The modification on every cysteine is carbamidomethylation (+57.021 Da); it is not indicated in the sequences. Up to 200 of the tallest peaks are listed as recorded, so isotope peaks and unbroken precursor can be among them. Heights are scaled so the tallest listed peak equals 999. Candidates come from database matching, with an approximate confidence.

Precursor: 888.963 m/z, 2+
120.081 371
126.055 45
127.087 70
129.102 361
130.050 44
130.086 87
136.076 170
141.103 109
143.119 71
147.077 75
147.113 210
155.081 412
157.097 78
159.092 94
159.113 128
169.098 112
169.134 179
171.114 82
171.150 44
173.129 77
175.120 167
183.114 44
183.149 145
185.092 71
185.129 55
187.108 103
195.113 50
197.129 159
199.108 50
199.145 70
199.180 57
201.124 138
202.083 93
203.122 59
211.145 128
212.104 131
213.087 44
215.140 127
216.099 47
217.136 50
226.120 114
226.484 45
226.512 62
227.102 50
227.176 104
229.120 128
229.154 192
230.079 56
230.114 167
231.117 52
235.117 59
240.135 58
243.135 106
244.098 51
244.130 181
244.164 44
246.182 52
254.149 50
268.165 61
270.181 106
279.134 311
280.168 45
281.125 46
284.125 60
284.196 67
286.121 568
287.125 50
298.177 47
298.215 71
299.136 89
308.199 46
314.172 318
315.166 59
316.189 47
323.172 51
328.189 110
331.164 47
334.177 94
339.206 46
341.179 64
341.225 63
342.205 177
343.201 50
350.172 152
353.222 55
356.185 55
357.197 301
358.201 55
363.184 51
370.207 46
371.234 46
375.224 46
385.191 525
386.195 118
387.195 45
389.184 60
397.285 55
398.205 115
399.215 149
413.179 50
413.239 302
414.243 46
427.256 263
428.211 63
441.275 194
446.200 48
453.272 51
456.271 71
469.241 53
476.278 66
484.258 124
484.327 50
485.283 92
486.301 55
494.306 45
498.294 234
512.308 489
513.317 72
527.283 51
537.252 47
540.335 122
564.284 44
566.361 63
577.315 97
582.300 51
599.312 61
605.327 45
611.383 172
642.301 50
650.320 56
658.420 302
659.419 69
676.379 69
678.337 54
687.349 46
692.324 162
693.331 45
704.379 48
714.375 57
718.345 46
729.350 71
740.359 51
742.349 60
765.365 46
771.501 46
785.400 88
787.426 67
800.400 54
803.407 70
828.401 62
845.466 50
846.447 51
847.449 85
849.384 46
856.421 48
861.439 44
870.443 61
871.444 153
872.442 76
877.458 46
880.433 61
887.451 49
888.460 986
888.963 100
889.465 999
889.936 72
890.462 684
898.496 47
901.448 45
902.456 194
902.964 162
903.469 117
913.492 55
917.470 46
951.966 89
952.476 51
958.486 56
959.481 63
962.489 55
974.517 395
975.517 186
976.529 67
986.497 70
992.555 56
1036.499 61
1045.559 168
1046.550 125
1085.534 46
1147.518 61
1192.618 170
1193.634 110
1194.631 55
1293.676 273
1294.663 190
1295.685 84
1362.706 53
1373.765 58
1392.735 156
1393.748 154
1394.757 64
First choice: PGMVVTFAPSNVTTEVK
Reliability: 0.99
Close rivals: nothing close
Chemical formula: C79H129N19O25S; Calculated monoisotopic mass: 1775.9128 Da; Matched intensity: 27%; Bond coverage: 14 of 16; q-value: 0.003; Measured neutral mass: 1775.911 Da; Order not shown by the fragments: P1-G2, S10-N11
Marked peaks:
  286.121 b3
  385.191 b4
  155.081 b2
  974.517 y9
  120.081 Imm-F
  129.102 y1-H2O
  357.197 a4
  1293.676 y12
  147.113 y1
  229.154 y2-NH3
  975.517 y9+i
  1192.618 y11
  1045.559 y10
  1392.735 y13
  1393.748 y13+i
  484.258 b5
  386.195 b4+i
  398.205 internal-PSNV
  888.963 prec^2
  577.315 y5
  299.136 internal-PSN
  785.400 b8-H2O
  130.086 y1-NH3
  803.407 b8
  127.087 a2
  676.379 y6
  976.529 y9+2i
  476.278 y4
  1394.757 y13+2i
  315.166 internal-NVT
  714.375 b7-H2O
  358.201 a4+i
  246.182 y2
  287.125 b3+i
  281.125 internal-PSN-H2O
  375.224 y3
  877.458 y8
  387.195 b4+2i

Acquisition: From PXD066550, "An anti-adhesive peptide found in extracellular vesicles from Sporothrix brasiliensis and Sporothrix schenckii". Species of origin: Sporothrix sp. The proteins had been digested by trypsin. Fragmentation was carried out by HCD, with Orbitrap Exploris 480 as the instrument.